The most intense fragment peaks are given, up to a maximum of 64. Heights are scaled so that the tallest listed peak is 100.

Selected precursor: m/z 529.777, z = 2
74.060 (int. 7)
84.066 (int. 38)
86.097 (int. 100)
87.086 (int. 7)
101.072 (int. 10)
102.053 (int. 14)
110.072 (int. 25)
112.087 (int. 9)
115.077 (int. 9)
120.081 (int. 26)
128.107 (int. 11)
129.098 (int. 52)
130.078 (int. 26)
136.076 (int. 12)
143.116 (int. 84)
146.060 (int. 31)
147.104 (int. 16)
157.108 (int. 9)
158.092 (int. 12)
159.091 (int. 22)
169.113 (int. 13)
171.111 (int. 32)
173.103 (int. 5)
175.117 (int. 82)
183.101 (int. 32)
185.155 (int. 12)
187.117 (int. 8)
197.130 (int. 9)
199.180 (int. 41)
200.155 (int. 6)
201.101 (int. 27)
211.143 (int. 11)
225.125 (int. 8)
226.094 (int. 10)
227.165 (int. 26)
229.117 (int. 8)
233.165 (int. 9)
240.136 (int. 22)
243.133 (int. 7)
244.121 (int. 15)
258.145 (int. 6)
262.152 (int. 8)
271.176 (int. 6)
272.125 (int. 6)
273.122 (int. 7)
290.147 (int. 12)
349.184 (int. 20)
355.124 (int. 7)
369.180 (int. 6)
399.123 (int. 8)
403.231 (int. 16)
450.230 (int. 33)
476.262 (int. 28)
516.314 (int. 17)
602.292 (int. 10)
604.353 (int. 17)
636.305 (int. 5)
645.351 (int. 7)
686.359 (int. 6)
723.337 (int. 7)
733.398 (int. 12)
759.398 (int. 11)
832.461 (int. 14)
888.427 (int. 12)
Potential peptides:
  AVENELLDR (99%)
PTMs: none
Matched intensity: 36%
Backbone bonds with an ion: 7 of 8
Ions assigned:
m/z 86.097: L/I immonium
m/z 102.053: E immonium
m/z 112.087: R-NH3 immonium
m/z 143.116: a(2)
m/z 157.108: y(1)-H2O
m/z 158.092: y(1)-NH3
m/z 171.111: b(2)
m/z 175.117: y(1)
m/z 273.122: y(2)-NH3
m/z 290.147: y(2)
m/z 403.231: y(3)
m/z 516.314: y(4)
m/z 645.351: y(5)
m/z 759.398: y(6)
m/z 888.427: y(7)
Apparently also in the isolation window: IIVEKPFGR [z=2] - y(4) 476.262, y(5) 604.353, y(6) 733.398, y(7) 832.461

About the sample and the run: The sample was obtained from Mus musculus. Sample details: strain: C57BL/6J; material: retina; extract: global proteome (no glycan enrichment). The protein sample was treated with trypsin for digestion. Run on LTQ Orbitrap Velos.